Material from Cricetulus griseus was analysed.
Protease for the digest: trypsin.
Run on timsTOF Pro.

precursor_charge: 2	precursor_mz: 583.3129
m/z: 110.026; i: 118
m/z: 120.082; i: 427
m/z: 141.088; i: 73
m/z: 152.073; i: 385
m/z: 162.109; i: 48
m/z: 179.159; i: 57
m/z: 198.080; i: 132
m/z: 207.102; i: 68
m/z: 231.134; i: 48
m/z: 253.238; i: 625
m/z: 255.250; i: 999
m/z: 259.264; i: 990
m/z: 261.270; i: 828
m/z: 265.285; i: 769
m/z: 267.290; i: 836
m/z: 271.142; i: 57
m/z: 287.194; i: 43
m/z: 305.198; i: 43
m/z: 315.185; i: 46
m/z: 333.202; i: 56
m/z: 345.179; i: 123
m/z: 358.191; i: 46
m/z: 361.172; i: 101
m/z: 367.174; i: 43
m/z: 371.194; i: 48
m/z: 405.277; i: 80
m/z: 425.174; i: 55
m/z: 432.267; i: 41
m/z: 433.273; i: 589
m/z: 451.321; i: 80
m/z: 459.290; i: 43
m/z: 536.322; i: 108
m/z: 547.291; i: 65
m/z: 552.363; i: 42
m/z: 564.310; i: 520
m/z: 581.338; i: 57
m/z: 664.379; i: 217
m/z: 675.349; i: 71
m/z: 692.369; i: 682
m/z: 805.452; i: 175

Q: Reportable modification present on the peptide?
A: Yes, the peptide has a TMTpro tag on the N-terminus.

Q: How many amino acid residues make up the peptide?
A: 7 residues in total.

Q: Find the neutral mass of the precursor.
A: That works out to 1164.611 Da: (m/z − 1.00728) × 2.

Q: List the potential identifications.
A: (+304.21)-QMQLENV
Chance of being right: 0.85

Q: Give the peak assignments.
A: y3 361.172 | int. QLE 371.194 | a1 405.277 | b1 433.273 | a2 536.322 | b2-NH3 547.291 | b2 564.310 | a3 664.379 | b3-NH3 675.349 | b3 692.369 | b4 805.452